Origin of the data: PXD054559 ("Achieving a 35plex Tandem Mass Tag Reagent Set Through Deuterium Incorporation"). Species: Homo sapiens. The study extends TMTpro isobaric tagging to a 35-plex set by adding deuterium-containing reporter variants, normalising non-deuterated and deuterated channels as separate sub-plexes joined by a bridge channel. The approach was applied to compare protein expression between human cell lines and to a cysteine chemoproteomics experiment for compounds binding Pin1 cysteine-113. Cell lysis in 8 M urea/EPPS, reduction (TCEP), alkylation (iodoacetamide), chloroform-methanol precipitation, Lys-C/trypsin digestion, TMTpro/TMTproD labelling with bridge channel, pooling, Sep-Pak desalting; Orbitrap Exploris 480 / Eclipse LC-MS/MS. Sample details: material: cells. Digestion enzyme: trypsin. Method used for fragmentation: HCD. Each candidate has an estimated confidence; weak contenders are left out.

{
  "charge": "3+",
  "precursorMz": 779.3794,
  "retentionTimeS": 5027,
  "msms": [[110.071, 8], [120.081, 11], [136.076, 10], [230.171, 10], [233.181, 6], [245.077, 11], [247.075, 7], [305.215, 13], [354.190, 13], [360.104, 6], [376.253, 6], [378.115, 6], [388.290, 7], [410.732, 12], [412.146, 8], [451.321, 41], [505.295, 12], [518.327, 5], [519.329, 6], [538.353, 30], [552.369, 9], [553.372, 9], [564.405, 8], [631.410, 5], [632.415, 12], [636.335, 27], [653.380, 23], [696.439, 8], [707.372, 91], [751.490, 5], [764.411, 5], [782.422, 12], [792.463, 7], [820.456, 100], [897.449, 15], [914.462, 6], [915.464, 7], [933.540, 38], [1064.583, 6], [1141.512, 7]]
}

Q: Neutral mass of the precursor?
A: Subtract 1.00728 from the m/z and multiply the result by 3: 2335.116 Da.

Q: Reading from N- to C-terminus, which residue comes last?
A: K, that is, lysine.

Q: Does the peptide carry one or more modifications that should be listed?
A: Yes, this peptide carries a TMTpro tag on the N-terminus and a TMTpro tag on K15.

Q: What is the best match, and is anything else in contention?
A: [+304.2071]-AEMALLMMDEDEDSK[+304.2071] 99%

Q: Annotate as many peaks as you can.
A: {"451.32": "y1 +K[+304.2071]", "538.35": "y2 +S", "653.38": "y3 +D", "782.42": "y4 +E", "897.45": "y5 +D", "1141.51": "y7 +DE", "376.25": "b1 +[+304.2071]-A", "505.30": "b2 +E", "636.34": "b3 +M", "707.37": "b4 +A", "820.46": "b5 +L", "933.54": "b6 +L", "1064.58": "b7 +M", "764.41": "y4-18", "792.46": "a5", "245.08": "internal DE", "247.08": "internal MD", "360.10": "internal DED", "378.12": "internal MMD", "305.22": "cleaved tag"}

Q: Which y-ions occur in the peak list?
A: y1, y2, y3, y4, y5 and y7.

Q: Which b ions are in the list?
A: b1, b2, b3, b4, b5, b6 and b7.